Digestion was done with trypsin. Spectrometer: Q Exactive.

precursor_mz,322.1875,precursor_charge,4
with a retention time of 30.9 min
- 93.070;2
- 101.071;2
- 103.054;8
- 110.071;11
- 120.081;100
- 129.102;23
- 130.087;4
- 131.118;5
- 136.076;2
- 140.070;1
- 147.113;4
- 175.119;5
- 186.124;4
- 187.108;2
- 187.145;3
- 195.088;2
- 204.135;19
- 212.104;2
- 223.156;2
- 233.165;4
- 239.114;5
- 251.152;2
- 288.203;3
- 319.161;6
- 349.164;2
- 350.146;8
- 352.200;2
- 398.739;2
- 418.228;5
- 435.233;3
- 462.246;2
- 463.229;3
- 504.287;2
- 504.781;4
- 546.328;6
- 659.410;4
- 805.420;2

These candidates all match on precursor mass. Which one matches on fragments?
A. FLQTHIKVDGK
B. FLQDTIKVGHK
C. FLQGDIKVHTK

The answer is A, FLQTHIKVDGK. The b and y ions that match come to 7 for A, 1 for B and 1 for C.

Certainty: 0.99
Marked peaks:
147.11,y1 +K
204.14,y2 +G
319.16,y3 +D
418.23,y4 +V
546.33,y5 +K
659.41,y6 +I
398.74,y7++ +H
129.10,y1-H2O
130.09,y1-NH3
186.12,y2-H2O
187.11,y2-NH3
504.29,y9-H2O++
504.78,y9-NH3++
233.17,a2
223.16,internal-HI-CO
239.11,internal-TH
251.15,internal-HI
352.20,internal-THI
101.07,imm Q
110.07,imm H
120.08,imm F